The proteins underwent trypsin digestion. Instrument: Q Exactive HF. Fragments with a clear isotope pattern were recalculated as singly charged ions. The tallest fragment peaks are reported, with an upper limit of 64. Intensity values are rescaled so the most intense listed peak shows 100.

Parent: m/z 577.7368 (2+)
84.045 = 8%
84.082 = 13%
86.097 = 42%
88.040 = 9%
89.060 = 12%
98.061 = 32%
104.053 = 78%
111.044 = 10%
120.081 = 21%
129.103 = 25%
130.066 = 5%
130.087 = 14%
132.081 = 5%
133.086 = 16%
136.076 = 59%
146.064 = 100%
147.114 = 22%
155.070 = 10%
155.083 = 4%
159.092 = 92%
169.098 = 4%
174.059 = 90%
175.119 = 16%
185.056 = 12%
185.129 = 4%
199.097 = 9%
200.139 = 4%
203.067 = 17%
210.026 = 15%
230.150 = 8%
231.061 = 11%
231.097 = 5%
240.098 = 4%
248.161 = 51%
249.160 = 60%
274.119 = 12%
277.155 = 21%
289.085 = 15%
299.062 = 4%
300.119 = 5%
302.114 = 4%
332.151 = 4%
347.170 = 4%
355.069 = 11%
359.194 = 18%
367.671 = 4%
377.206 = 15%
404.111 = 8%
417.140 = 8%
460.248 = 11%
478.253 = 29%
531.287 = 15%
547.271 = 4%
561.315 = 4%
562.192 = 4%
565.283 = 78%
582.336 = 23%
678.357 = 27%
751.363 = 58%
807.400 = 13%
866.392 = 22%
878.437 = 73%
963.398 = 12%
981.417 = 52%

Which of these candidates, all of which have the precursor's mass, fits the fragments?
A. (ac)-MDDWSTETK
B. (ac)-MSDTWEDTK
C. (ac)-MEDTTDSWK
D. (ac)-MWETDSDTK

(ac)-MDDWSTETK, listed as A. b and y ions matched in the spectrum: 11 for A, 4 for B, 3 for C and 4 for D.

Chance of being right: 0.99
Identified fragments: 147.114 = y1, 248.161 = y2, 377.206 = y3, 478.253 = y4, 565.283 = y5, 751.363 = y6, 866.392 = y7, 981.417 = y8, 174.059 = b1, 289.085 = b2, 404.111 = b3, 129.103 = y1-H2O, 130.087 = y1-NH3, 230.150 = y2-H2O, 359.194 = y3-H2O, 460.248 = y4-H2O, 547.271 = y5-H2O, 367.671 = y6-NH3++, 963.398 = y8-H2O, 146.064 = a1, 203.067 = internal DD-CO, 231.061 = internal DD, 231.097 = internal TE, 274.119 = internal WS, 302.114 = internal DW, 417.140 = internal DDW, 84.045 = E-H2O immonium, 84.082 = K-NH3 immonium, 88.040 = D immonium, 104.053 = M immonium, 159.092 = W immonium